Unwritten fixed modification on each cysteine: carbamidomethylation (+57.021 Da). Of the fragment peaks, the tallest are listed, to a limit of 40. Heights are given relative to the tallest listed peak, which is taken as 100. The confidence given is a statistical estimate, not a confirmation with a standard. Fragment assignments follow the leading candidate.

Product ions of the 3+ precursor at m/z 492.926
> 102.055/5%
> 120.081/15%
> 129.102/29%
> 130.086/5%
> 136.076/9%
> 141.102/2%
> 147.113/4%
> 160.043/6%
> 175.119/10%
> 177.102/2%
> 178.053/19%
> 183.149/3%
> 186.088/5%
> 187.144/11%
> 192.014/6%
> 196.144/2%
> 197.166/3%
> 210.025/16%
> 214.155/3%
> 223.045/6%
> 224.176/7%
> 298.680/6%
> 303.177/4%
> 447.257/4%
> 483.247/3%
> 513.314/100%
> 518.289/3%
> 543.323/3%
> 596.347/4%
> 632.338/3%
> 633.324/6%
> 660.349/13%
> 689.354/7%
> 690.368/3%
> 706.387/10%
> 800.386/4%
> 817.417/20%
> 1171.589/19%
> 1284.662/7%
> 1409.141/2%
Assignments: y(1) +R at 175.119, y(2) +Q at 303.177, y(4) +PL at 513.314, y(5) +M[+15.9949] at 660.349, b(6) at 632.338, b(7) +G at 689.354, b(8) +Q at 817.417, y(5)-CH4SO at 596.347, y(11)-CH4SO at 1171.589, y(12)-CH4SO at 1284.662, b(2)-H2O at 224.176, b(3)-H2O^2 at 141.102, b(8)-NH3 at 800.386, int GQ at 186.088, Imm-E at 102.055, Imm-F at 120.081
Peptide candidates: {"KIGFEGGQM[+15.9949]PLQR": "very high"}
PTMs: oxidation on M9; Molecular formula: C64H105N19O19S; Calculated mass: 1475.7555 Da; Observed mass: 1475.756 Da; Order not fixed by the main ion series: K1-G6, P10-L11

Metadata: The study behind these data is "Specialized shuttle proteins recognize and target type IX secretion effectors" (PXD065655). Taxon: Flavobacterium johnsoniae. Proteolytic enzyme: trypsin. Instrument used: Q Exactive Plus. Fragments with a clear isotope pattern were recalculated as singly charged ions.